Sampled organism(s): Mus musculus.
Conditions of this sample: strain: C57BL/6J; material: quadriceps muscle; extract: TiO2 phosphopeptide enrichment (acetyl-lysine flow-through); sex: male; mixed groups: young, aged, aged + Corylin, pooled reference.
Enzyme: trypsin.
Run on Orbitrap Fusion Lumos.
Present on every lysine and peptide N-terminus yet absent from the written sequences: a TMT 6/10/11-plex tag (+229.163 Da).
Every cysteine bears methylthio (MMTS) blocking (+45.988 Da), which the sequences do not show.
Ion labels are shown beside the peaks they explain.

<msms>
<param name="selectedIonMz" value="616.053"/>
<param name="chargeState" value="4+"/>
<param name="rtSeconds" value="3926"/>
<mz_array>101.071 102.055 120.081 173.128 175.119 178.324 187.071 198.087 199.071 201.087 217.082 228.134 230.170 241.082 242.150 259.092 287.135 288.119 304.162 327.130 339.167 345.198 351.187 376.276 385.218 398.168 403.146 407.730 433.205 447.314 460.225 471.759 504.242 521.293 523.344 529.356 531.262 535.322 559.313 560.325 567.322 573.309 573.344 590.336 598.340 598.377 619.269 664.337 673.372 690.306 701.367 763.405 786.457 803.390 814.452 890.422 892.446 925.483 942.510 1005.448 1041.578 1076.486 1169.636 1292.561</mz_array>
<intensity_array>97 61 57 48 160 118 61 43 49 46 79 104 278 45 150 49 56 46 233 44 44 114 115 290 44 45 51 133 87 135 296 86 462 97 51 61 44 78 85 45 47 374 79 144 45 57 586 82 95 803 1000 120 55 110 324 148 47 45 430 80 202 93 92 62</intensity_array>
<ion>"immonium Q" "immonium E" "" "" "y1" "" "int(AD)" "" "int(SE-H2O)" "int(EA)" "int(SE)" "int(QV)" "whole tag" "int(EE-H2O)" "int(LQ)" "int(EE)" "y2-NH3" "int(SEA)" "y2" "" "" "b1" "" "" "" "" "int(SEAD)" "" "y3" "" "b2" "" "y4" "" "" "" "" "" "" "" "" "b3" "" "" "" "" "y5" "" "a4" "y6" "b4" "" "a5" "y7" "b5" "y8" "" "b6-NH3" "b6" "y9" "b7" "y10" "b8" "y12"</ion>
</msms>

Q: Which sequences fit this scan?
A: N(+0.98)DLQLQVQSEADSLADAEER
Est. probability: 0.99